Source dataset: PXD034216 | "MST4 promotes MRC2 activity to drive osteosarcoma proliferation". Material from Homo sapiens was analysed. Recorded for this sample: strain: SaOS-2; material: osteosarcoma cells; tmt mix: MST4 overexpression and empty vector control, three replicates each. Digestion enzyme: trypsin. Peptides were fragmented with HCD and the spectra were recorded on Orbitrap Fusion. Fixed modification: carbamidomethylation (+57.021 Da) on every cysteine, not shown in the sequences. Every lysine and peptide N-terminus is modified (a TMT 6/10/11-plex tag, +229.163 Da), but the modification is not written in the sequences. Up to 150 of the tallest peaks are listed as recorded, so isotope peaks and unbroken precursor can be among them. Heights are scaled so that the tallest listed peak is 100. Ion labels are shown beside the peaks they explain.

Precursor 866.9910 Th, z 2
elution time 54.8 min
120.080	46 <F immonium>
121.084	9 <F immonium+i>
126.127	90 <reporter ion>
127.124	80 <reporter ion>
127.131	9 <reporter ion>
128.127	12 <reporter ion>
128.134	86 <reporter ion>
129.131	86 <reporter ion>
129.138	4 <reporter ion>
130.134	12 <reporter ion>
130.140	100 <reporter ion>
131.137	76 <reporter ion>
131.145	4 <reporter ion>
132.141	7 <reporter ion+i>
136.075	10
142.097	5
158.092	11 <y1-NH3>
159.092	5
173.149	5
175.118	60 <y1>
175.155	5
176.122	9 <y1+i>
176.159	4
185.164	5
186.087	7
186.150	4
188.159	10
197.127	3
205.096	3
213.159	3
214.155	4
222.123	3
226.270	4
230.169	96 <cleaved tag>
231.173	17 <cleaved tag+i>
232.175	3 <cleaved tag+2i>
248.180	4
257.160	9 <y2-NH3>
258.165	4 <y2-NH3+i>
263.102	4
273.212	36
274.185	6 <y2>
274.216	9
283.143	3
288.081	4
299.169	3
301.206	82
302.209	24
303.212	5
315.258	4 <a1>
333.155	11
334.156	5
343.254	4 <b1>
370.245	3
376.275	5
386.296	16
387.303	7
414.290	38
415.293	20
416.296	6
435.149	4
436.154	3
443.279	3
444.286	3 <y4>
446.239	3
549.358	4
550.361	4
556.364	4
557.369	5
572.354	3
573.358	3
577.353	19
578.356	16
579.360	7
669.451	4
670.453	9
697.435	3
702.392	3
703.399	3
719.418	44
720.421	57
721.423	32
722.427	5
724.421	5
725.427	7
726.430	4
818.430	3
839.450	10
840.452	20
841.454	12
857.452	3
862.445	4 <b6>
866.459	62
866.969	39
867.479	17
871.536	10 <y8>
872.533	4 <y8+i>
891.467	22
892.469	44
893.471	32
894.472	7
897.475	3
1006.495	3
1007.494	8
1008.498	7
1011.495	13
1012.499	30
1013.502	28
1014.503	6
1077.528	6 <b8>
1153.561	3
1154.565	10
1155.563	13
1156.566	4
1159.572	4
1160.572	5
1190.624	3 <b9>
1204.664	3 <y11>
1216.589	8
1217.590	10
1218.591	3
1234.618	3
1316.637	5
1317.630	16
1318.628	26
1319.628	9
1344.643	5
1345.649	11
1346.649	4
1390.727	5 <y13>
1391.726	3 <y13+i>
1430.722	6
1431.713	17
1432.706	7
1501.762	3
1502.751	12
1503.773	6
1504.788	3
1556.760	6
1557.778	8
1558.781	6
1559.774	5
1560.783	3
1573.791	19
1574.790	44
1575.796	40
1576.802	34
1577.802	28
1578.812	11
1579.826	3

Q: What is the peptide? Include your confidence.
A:
- LGEAFDSQLVIGVR (prob. 99%)

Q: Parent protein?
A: Cullin-5 (CUL5, Q93034), residues 168 to 181.

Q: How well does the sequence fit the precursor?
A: Compared with the calculated m/z (866.9934), the error amounts to -2.8 ppm.